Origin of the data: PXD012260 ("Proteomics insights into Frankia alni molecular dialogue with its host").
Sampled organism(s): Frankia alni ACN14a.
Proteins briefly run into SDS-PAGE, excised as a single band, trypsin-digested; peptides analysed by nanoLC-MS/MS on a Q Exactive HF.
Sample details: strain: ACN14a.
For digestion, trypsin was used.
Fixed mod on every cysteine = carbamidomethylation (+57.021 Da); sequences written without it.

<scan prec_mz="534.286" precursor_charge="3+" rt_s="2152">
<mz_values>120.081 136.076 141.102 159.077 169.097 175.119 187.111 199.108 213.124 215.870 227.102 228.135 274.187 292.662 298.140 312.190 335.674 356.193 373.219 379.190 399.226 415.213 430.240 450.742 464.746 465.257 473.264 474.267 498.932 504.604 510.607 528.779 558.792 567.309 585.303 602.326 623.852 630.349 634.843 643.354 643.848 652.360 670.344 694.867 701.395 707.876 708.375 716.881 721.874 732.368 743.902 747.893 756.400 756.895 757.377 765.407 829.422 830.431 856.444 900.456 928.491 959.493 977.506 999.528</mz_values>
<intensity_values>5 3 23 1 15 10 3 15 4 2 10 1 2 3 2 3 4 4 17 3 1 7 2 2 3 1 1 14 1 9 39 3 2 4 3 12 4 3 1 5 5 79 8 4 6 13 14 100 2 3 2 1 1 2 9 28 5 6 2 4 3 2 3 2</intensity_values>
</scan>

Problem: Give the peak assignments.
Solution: 175.119 -> y1, 373.219 -> y3, 187.111 -> y3(2+), 474.267 -> y4, 602.326 -> y5, 701.395 -> y6, 830.431 -> y7, 977.506 -> y8, 567.309 -> y9(2+), 623.852 -> y10(2+), 652.360 -> y11(2+), 716.881 -> y12(2+), 765.407 -> y13(2+), 510.607 -> y13(3+), 169.097 -> b2, 298.140 -> b3, 900.456 -> b8, 999.528 -> b9, 356.193 -> y3-NH3, 585.303 -> y5-NH3, 292.662 -> y5-H2O(2+), 959.493 -> y8-H2O, 558.792 -> y9-NH3(2+), 643.354 -> y11-H2O(2+), 643.848 -> y11-NH3(2+), 707.876 -> y12-H2O(2+), 708.375 -> y12-NH3(2+), 756.400 -> y13-H2O(2+), 756.895 -> y13-NH3(2+), 141.102 -> a2, 199.108 -> int TP, 227.102 -> int PE, 228.135 -> int VQ, 120.081 -> immonium F

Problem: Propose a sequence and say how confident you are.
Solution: APEGIRFEVQTPTR, high